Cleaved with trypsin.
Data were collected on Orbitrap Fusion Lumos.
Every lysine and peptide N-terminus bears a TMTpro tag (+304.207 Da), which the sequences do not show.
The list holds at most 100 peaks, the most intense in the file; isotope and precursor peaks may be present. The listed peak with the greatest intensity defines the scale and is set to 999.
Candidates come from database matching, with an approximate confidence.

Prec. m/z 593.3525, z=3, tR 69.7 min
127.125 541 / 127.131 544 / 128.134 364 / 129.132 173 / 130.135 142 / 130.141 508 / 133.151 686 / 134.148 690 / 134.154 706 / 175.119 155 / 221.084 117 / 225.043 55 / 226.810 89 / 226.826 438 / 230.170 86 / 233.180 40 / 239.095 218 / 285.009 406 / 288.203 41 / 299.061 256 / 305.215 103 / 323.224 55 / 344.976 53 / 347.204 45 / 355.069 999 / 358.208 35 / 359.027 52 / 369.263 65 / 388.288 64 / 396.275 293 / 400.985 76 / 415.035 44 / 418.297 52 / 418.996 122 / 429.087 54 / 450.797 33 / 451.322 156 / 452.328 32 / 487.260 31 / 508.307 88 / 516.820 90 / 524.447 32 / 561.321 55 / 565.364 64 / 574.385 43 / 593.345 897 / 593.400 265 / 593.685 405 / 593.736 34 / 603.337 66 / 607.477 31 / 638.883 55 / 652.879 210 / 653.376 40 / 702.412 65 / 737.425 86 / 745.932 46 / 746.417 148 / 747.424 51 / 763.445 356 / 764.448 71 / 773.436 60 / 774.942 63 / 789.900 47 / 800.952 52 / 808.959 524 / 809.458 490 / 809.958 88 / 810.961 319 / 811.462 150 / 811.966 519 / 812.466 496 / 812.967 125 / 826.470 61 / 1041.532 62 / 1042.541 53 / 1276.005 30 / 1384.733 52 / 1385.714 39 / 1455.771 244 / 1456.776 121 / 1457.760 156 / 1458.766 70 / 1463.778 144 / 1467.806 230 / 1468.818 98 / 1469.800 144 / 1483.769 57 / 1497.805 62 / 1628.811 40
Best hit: KYDW(+3.99)VVSLR
Probability: 90%
Calculated monoisotopic mass: 1777.0384 Da
Error: -1.5 ppm
Intensity explained: 37%
Measured neutral mass: 1777.036 Da
Matched peaks:
- 134.154: tag reporter
- 134.148: tag reporter
- 133.151: tag reporter
- 127.131: tag reporter
- 127.125: tag reporter
- 130.141: tag reporter
- 128.134: tag reporter
- 763.445: y6
- 652.879: b5^2+
- 129.132: tag reporter
- 175.119: y1
- 746.417: y6-NH3
- 130.135: tag reporter
- 305.215: intact tag
- 508.307: b3^2+
- 764.448: y6 isotope
- 603.337: b4^2+
- 702.412: b6^2+
- 369.263: b1^2+
- 1041.532: y8
- 1042.541: y8 isotope
- 747.424: y6-NH3 isotope
- 745.932: b7^2+
- 288.203: y2
- 653.376: b5^2+ isotope
- 358.208: y3-NH3
- 450.797: b2^2+